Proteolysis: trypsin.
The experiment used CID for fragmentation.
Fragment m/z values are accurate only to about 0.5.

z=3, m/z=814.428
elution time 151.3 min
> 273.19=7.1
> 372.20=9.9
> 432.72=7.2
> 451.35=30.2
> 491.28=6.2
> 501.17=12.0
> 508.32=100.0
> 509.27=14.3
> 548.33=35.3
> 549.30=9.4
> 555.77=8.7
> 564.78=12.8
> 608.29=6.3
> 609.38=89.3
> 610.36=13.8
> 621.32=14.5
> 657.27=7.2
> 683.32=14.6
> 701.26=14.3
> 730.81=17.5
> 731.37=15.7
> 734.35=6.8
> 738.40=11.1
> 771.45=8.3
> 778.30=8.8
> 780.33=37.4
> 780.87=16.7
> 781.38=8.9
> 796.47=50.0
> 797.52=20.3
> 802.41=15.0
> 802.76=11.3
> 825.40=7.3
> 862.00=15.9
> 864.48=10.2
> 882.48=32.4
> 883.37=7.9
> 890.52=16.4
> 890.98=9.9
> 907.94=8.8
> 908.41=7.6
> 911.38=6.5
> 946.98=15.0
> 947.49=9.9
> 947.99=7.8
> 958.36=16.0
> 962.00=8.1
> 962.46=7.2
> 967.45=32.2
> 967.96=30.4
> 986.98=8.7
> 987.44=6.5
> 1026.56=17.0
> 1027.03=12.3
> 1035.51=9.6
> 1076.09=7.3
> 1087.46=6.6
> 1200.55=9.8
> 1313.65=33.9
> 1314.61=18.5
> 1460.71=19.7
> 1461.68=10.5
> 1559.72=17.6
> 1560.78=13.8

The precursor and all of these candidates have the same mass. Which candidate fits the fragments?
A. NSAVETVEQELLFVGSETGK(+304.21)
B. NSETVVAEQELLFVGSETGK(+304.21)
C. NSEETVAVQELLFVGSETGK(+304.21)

A = NSAVETVEQELLFVGSETGK(+304.21). In terms of matched b and y ions, the counts are 20 for A, 16 for B and 16 for C.

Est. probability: 99%
Fragment ions: 273.19 [b3] | 372.20 [b4] | 451.35 [y1] | 501.17 [b5] | 508.32 [y2] | 509.27 [y2 13C] | 564.78 [y8^2+] | 609.38 [y3] | 610.36 [y3 13C] | 621.32 [y9^2+] | 657.27 [b12^2+] | 683.32 [b7-18] | 701.26 [b7] | 730.81 [b13^2+] | 738.40 [y4] | 771.45 [b14-18^2+] | 780.33 [b14^2+] | 802.41 [a8] | 825.40 [y5] | 862.00 [y13-18^2+] | 864.48 [y6-18] | 882.48 [y6] | 883.37 [y6 13C] | 907.94 [b17-18^2+] | 958.36 [b9] | 962.00 [y15-18^2+] | 967.45 [b18^2+] | 986.98 [b19-18^2+] | 1026.56 [y16-18^2+] | 1035.51 [y16^2+] | 1076.09 [y17-18^2+] | 1087.46 [b10] | 1200.55 [b11] | 1313.65 [b12] | 1314.61 [b12 13C] | 1460.71 [b13] | 1461.68 [b13 13C] | 1559.72 [b14] | 1560.78 [b14 13C]